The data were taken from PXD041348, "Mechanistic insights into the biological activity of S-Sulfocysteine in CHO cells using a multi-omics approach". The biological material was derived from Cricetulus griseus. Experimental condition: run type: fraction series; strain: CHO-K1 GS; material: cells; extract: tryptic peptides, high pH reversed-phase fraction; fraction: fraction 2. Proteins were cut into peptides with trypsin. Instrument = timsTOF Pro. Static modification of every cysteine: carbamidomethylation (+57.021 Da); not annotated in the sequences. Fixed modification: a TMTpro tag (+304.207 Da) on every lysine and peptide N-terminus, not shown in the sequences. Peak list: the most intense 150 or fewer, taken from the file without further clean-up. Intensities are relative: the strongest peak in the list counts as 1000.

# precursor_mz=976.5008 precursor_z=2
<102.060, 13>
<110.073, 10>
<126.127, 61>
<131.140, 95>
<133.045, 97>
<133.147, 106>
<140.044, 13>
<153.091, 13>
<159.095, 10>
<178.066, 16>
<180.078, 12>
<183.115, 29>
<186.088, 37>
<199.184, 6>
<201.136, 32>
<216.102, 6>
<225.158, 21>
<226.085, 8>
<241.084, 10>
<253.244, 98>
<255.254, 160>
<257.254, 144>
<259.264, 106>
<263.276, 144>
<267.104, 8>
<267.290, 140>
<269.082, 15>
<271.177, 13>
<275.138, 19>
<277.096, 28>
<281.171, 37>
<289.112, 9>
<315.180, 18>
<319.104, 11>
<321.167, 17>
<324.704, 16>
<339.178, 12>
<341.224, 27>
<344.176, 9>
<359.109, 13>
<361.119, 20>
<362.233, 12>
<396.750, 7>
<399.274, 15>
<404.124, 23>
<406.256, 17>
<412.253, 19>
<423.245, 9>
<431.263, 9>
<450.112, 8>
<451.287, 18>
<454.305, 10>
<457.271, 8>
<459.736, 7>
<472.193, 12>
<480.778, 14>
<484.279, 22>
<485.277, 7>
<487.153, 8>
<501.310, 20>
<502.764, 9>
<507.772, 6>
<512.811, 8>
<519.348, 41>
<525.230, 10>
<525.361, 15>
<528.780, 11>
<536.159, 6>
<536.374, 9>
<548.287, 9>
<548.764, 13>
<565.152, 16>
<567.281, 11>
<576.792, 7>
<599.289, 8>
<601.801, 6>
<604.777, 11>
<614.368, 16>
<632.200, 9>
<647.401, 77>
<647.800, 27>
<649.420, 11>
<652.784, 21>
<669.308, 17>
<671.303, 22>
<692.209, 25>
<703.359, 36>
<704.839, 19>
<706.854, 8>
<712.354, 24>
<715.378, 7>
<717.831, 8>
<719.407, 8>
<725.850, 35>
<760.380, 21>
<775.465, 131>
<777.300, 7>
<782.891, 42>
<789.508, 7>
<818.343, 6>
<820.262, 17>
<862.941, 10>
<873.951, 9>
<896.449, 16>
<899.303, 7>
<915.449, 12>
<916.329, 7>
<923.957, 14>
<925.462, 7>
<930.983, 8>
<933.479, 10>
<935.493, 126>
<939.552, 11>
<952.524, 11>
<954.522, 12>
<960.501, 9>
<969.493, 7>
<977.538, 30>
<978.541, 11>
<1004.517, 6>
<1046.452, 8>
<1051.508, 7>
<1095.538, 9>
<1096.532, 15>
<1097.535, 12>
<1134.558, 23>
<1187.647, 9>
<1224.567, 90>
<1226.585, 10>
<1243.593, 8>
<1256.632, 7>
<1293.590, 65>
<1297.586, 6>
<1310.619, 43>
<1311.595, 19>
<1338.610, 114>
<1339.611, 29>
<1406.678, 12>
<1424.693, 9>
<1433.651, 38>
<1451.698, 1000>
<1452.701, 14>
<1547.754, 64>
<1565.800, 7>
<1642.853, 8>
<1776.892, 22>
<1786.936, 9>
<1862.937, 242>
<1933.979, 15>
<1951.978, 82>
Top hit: TIQQCCENILLNAA
Match probability: 99%
Modifications: only the fixed ones; Mass error: +2.2 ppm; Share of listed intensity explained: 51%; Bonds covered: 11 of 13; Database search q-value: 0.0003; Source protein: Aminopeptidase (Npepps, A0A8C2LKI6); Measured neutral mass: 1950.987 Da; Cleavage: one end was not made by the enzyme; Order taken from the database: N12-A13
Explained peaks: 275.138 [y3], 501.310 [y5], 1433.651 [y12], 406.256 [b1], 519.348 [b2], 647.401 [b3], 775.465 [b4], 935.493 [b5], 1095.538 [b6], 1224.567 [b7], 1338.610 [b8], 1451.698 [b9], 1862.937 [b13], 484.279 [y5-NH3], 1547.754 [b10-NH3], 1310.619 [a8], 1951.978 [p], 186.088 [int(NA)], 404.124 [int(CEN)], 412.253 [int(LLNA)], 450.112 [int(CCE)], 454.305 [int(NILL)], 126.127 [tag reporter], 131.140 [tag reporter], 133.147 [tag reporter], 1339.611 [b8 iso1], 1452.701 [b9 iso1]